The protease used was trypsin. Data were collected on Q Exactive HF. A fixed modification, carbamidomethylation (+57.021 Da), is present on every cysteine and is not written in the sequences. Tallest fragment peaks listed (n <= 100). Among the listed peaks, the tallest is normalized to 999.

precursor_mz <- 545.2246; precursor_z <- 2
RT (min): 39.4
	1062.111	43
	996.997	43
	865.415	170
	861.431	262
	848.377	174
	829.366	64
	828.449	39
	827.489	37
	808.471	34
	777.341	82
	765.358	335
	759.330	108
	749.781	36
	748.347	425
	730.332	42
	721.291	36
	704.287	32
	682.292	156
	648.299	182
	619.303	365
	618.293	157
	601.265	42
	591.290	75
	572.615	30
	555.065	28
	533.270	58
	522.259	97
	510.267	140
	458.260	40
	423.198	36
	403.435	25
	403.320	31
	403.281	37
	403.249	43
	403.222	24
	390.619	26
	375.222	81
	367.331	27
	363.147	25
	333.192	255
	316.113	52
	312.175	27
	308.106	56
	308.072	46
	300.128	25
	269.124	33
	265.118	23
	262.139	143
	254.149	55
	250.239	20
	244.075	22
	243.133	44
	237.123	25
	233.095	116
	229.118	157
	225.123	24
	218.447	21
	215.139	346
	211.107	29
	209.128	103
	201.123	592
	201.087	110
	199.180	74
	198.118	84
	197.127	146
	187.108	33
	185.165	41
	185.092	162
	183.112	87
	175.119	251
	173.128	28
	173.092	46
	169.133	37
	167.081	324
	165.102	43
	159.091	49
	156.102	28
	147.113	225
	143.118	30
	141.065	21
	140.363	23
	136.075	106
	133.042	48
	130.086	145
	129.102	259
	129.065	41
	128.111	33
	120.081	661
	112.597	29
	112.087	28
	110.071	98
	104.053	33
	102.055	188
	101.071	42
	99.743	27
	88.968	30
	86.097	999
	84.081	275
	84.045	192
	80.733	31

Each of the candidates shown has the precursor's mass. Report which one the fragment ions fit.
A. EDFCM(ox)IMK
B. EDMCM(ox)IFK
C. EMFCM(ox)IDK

It is C, EMFCM(ox)IDK. Looking at matched b and y ions, we get 2 for A, 2 for B and 6 for C.

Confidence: firm
Peak annotations:
84.045  immonium E-H2O
84.081  immonium K-NH3
86.097  immonium L/I
102.055  a1
104.053  immonium M
120.081  immonium F
129.102  y1-H2O
130.086  y1-NH3
133.042  immonium C(cam)
147.113  y1
233.095  a2
262.139  y2
375.222  y3
458.260  y4-CH4SO
522.259  y4
618.293  y5-CH4SO
682.292  y5
765.358  y6-CH4SO
829.366  y6
Probably co-isolated: ELAEDAEWK (2+, m/z 545.76): b2 243.133, y2 333.192, y4 533.270, y5 648.299, y6 777.341, y7 848.377